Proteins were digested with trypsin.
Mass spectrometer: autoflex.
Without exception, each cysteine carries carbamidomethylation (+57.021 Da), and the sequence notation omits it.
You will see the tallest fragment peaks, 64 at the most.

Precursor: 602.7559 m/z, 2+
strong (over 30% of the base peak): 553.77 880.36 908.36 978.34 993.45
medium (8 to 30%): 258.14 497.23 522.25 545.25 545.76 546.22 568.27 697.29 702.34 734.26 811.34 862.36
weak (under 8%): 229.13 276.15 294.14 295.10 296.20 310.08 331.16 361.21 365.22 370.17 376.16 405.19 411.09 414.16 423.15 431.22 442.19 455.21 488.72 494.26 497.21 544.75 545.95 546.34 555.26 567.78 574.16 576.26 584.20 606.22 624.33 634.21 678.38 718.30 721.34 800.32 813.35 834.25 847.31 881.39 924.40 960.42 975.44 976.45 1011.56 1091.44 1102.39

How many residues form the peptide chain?
9 residues in total.

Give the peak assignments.
258.14 y2-H2O; 276.15 y2; 296.20 b3-H3PO4; 376.16 b3-H2O; 405.19 y3; 411.09 internal S(+79.97)NE; 497.23 y8-H3PO4++; 546.22 y8++; 553.77 precursor-H3PO4++; 568.27 y4; 702.34 b6-H3PO4; 800.32 b6; 811.34 y6; 880.36 y7-H3PO4; 960.42 b8-H3PO4; 978.34 y7; 993.45 y8-H3PO4; 1091.44 y8

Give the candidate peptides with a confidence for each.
{"ILS(+79.97)NEYEEK": "confident, 99%"}

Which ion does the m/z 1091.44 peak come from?
The peak at m/z 1091.44 comes from y8, that is, the last 8 residues (LSNEYEEK), charge 1+.